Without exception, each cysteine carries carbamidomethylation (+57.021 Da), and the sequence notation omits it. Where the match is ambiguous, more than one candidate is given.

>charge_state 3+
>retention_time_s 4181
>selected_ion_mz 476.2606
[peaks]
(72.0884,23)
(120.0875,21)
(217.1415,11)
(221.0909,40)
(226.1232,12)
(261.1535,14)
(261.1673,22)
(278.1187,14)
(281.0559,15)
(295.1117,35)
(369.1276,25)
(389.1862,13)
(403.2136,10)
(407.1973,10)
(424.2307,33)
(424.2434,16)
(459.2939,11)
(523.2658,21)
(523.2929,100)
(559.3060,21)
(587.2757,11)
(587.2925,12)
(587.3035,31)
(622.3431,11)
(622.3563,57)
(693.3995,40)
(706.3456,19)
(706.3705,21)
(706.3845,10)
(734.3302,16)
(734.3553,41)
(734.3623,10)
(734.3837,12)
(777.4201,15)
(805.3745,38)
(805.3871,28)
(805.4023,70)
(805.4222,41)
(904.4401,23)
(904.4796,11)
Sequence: ADRPFFAVVYNK, probability 0.99
Precursor mass error: +13.6 ppm; Matched intensity: 43%; Cleavages seen: 6 of 11
Labelled peaks: y(2) (261.1535) | b(7) 2+ (403.2136) | y(3)-NH3 (407.1973) | y(3) (424.2307) | y(4) (523.2929) | a(5) (559.3060) | b(5) (587.2925) | y(5) (622.3563) | y(6) (693.3995) | a(6) (706.3705) | b(6) (734.3623) | a(7) (777.4201) | b(7) (805.4023) | b(8) (904.4796)

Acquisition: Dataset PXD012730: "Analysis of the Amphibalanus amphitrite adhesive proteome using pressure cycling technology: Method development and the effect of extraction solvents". Source species: Amphibalanus amphitrite. Gummy glue peeled from barnacle baseplates; pressure-cycling extraction with various solvents, reduction/alkylation, pressure-assisted LysC then trypsin digestion, SPE desalting; C18 reversed-phase nanoLC-MS/MS on TripleTOF 5600+ with 140 min gradient. Recorded for this sample: material: adhesive (gummy glue). Protease for the digest: trypsin. Acquisition was done on TripleTOF 5600.